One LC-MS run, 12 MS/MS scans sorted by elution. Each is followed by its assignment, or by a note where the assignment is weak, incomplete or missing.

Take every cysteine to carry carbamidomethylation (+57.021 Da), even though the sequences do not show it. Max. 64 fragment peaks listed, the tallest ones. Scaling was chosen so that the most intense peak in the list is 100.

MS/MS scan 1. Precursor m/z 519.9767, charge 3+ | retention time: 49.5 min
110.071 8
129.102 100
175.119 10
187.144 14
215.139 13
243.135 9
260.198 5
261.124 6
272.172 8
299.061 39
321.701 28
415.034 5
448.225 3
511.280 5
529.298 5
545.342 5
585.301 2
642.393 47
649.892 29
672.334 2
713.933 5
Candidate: MKTGKELKPGTVLR
Match confidence: 0.30
Other possibilities: MKTGKELKPGTVIR, 0.30; MKTGKEIKPGTVLR, 0.30
Fragment assignments for the leading candidate: y1+ 175.119, y5+ 545.342, y6+ 642.393, y6++ 321.701, y12++ 649.892

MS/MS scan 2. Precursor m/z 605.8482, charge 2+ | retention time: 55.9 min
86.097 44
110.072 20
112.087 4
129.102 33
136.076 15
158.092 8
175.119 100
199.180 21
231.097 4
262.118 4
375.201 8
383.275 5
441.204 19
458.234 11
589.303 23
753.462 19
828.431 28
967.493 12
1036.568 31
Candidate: IIRGELAPGER
Match confidence: 0.90
Taxon: Pseudomonas putida
Fragment assignments: y1+ 175.119, y4+ 458.234, y8+ 828.431, b3+ 383.275, b7+ 753.462, b10+ 1036.568, y1-NH3+ 158.092, y4-NH3+ 441.204, y9-NH3+ 967.493, a2+ 199.180, immonium L/I 86.097, immonium R-NH3 112.087

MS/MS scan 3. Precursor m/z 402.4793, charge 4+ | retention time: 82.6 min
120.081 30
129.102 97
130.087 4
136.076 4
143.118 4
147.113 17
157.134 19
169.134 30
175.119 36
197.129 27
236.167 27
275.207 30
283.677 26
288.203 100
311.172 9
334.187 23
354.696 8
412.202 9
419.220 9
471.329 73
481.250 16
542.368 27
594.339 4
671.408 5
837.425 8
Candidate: VPVHFINEEAPVKK
Match confidence: 0.90
Taxon: Pseudomonas putida
Fragment assignments: y1+ 147.113, y2+ 275.207, y4+ 471.329, y4++ 236.167, y5+ 542.368, y6+ 671.408, b2+ 197.129, y1-H2O+ 129.102, y1-NH3+ 130.087, a2+ 169.134, int PVH 334.187, int PVHFI 594.339, immonium F 120.081

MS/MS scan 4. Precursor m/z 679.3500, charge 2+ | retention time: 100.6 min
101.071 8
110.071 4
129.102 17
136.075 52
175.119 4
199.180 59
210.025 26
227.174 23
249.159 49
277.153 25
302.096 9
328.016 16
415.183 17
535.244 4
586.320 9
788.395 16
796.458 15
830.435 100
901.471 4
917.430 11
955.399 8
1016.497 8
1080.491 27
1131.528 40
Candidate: LLDDAPVVSSEGR
Match confidence: 0.99
Taxon: Pseudomonas putida
Fragment assignments: y1+ 175.119, y5+ 535.244, y8+ 830.435, y9+ 901.471, y10+ 1016.497, y11+ 1131.528, b2+ 227.174, a2+ 199.180, int DDA 302.096, int LDDA 415.183

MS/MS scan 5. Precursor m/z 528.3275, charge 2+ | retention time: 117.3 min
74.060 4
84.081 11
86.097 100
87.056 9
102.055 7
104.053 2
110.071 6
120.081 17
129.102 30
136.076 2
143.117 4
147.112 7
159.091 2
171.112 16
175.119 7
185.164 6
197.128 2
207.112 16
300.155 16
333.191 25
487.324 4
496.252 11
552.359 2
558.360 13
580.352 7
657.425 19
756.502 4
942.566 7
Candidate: LGEVVAGAVLK
Match confidence: 0.50
Other possibilities: IGEVVAGAVLK, 0.50
Fragment assignments for the leading candidate: y1+ 147.112, y5+ 487.324, y6+ 558.360, y7+ 657.425, y8+ 756.502, y10+ 942.566, b2+ 171.112, b3+ 300.155, y1-H2O+ 129.102, a2+ 143.117, immonium K-NH3 84.081, immonium L/I 86.097, immonium E 102.055

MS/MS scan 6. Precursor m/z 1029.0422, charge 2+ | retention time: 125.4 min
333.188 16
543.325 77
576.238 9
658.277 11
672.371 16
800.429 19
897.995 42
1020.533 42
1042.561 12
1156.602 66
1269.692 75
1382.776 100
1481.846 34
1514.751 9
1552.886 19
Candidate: FDGNAAVLLNNKQEPIGTR
Match confidence: 0.99
Taxon: Pseudomonas putida
Fragment assignments: y3+ 333.188, y5+ 543.325, y6+ 672.371, y7+ 800.429, y9+ 1042.561, y10+ 1156.602, y11+ 1269.692, y12+ 1382.776, y13+ 1481.846, y14+ 1552.886, y17++ 897.995, b6+ 576.238, b14+ 1514.751, b7-NH3+ 658.277, prec-NH3++ 1020.533

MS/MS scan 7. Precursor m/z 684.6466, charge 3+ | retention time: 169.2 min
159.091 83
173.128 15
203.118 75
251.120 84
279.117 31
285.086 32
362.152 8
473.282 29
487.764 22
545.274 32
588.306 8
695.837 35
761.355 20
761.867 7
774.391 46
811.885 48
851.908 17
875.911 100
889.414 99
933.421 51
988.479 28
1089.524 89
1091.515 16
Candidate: WDGATMSVDDMINEGVRR
Match confidence: 0.90
Taxon: Pseudomonas putida
Fragment assignments: y8++ 487.764, y9++ 545.274, y12++ 695.837, y13++ 761.355, y14++ 811.885, y16++ 875.911, y17++ 933.421, immonium W 159.091

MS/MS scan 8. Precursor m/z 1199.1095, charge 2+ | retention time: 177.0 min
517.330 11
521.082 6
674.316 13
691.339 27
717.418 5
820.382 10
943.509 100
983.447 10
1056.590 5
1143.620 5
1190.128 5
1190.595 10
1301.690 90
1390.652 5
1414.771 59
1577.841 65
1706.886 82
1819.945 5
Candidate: AAGYTNIEYLTGSLPEAELKEK
Match confidence: 0.45
Other possibilities: AAGYTNIEYLTGSIPEAELKEK, 0.45
Fragment assignments for the leading candidate: y4+ 517.330, y6+ 717.418, y8+ 943.509, y9+ 1056.590, y10+ 1143.620, y12+ 1301.690, y13+ 1414.771, y14+ 1577.841, y15+ 1706.886, y16+ 1819.945, b7+ 691.339, b8+ 820.382, b9+ 983.447, b7-NH3+ 674.316, prec-NH3++ 1190.595

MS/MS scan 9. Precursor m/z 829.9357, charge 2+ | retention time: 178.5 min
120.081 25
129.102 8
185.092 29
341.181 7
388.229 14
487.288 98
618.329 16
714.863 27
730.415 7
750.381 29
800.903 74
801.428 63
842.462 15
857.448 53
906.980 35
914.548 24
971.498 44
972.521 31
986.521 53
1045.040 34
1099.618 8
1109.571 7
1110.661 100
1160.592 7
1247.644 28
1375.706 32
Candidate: SPVGASGLMQLMPATAK
Match confidence: 0.90
Taxon: Pseudomonas putida
Fragment assignments: y5+ 487.288, y6+ 618.329, y12+ 1247.644, y14+ 1375.706, b2+ 185.092, b4+ 341.181, y1-H2O+ 129.102

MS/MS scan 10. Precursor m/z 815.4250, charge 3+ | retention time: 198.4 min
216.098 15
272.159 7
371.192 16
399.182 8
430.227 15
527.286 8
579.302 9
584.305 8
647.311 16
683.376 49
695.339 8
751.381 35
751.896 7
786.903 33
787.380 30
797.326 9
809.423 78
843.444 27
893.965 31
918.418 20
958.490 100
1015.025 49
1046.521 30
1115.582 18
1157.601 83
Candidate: QSSLIETLAGLDAVKVNNAESER
Match confidence: 0.90
Taxon: Pseudomonas putida
Fragment assignments: y8+ 918.418, y9+ 1046.521, y14++ 751.381, y15++ 786.903, y16++ 843.444, y17++ 893.965, y18++ 958.490, y19++ 1015.025, b2+ 216.098, b4-NH3+ 399.182, prec-H2O+++ 809.423

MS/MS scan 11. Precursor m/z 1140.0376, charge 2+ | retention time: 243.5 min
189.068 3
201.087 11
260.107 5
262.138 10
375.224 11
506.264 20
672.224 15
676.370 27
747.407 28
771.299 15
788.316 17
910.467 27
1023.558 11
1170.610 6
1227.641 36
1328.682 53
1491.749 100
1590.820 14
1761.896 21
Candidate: GMAEEGNVYTGFLYAGLMIDK
Match confidence: 0.99
Taxon: Pseudomonas putida
Fragment assignments: y2+ 262.138, y3+ 375.224, y4+ 506.264, y6+ 676.370, y7+ 747.407, y8+ 910.467, y9+ 1023.558, y10+ 1170.610, y11+ 1227.641, y12+ 1328.682, y13+ 1491.749, y14+ 1590.820, y16+ 1761.896, b2+ 189.068, b3+ 260.107, b8+ 788.316, b7-NH3+ 672.224, b8-NH3+ 771.299, int AE 201.087

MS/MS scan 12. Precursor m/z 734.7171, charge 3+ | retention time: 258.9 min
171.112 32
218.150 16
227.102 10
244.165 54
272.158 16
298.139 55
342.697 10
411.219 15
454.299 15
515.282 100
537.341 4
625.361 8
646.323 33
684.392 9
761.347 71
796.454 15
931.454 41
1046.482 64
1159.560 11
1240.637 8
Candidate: GITPEALLTFIDGLDMPAEAK
Match confidence: 0.90
Taxon: Pseudomonas putida
Fragment assignments: y2+ 218.150, y5+ 515.282, y6+ 646.323, y7+ 761.347, y9+ 931.454, y10+ 1046.482, y11+ 1159.560, b2+ 171.112, b3+ 272.158, a3+ 244.165, int PE 227.102, int PEA 298.139

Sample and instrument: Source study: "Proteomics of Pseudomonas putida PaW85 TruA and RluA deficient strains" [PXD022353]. In terms of species, the sample is from Pseudomonas putida KT2440. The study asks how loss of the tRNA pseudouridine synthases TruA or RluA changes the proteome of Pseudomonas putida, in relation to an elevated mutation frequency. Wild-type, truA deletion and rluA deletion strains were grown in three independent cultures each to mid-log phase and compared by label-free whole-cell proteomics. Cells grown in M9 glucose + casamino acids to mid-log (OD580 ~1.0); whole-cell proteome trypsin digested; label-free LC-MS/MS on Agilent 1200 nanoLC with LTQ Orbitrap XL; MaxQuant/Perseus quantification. The enzyme used for digestion was trypsin. The data come from LTQ Orbitrap XL.